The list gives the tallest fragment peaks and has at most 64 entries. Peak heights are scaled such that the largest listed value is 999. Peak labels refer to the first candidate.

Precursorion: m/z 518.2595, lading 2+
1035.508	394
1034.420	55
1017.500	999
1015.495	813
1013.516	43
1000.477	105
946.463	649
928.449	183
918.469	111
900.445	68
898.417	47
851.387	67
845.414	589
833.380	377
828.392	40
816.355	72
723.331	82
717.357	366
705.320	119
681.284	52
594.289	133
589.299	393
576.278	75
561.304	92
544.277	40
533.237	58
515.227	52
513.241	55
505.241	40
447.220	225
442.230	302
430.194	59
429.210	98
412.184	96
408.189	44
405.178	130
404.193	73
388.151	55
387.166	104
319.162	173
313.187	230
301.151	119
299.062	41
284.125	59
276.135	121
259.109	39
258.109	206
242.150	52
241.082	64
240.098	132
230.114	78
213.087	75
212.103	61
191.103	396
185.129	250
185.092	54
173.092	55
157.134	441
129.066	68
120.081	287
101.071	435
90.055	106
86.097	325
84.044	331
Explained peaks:
ion	m/z
imm E-H2O	84.044
imm L/I	86.097
y1	90.055
imm Q	101.071
imm F	120.081
a2	157.134
y2-H2O	173.092
b2	185.129
y2	191.103
int. QT-H2O	212.103
int. QT	230.114
int. QE-H2O	240.098
int. LQ	242.150
int. QE	258.109
int. FQ	276.135
y3-H2O	301.151
b3	313.187
y3	319.162
int. QEF-H2O	387.166
int. FQQ	404.193
int. QEF	405.178
y4-H2O	429.210
y4-NH3	430.194
b4	442.230
y4	447.220
int. FQQT	505.241
int. QEFQ	533.237
a5	561.304
y5-H2O	576.278
b5	589.299
y5	594.289
y6-H2O	705.320
b6	717.357
y6	723.331
b7-NH3	828.392
y7-H2O	833.380
b7	845.414
y7	851.387
a8	918.469
b8-H2O	928.449
b8	946.463
p	1035.508
Candidates, best first:
1. ALQEFQQTA: confident
Mods: none
Formula: C45H70N12O16
Precursor mass error: +1.1 ppm
Cleavages seen: 7 of 8
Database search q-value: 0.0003
Species: Homo sapiens
Order taken from the database: A1-L2

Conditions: Source organism: Homo sapiens. Experimental condition: run type: fraction series; strain: SK-N-MC expressing HLA-A*02:01; material: cells; health: Ewing sarcoma; treatment: untreated; extract: HLA class I peptides (bb7.2 immunoprecipitation); fraction: 3. No protease step here; the peptides were measured undigested. The mass spectrometer was Orbitrap Fusion.